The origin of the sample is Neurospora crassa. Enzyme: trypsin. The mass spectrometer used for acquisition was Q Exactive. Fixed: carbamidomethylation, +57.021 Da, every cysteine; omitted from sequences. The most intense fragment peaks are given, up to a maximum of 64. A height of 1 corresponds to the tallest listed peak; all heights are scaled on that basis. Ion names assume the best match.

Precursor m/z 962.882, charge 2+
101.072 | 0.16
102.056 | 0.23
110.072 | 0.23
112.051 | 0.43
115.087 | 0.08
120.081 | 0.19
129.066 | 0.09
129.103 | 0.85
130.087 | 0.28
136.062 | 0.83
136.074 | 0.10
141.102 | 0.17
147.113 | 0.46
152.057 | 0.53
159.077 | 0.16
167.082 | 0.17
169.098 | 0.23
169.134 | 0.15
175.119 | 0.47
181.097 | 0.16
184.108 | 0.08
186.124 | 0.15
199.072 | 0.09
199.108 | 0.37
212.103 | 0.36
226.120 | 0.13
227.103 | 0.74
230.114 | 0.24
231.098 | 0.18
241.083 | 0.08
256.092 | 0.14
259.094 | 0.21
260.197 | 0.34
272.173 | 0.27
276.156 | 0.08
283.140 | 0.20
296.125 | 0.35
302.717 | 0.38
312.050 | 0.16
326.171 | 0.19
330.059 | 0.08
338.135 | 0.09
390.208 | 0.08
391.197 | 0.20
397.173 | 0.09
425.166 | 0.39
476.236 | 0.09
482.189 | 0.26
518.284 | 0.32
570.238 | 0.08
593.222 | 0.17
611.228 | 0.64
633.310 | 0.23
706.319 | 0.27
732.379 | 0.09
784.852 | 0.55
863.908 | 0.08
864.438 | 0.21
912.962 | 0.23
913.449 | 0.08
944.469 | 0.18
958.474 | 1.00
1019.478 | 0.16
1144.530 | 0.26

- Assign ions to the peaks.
  147.113 (y1 +K) | 260.197 (y2 +L) | 518.284 (y4 +EE) | 633.310 (y5 +D) | 732.379 (y6 +V) | 958.474 (y8 +PE) | 1144.530 (y10 +GE) | 259.094 (b2 +EE) | 129.103 (y1-H2O) | 130.087 (y1-NH3) | 784.852 (y14-H3PO4++) | 241.083 (b2-H2O) | 338.135 (b3-H2O) | 102.056 (a1) | 231.098 (a2) | 326.171 (internal-PEV) | 570.238 (internal-PEVDE)

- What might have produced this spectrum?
  EEPES[+79.9663]EGEPEVDEELK
Match confidence: 99%

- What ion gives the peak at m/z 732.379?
  The ion observed at m/z 732.379 is y6. It represents the last 6 residues (VDEELK), charge 1+.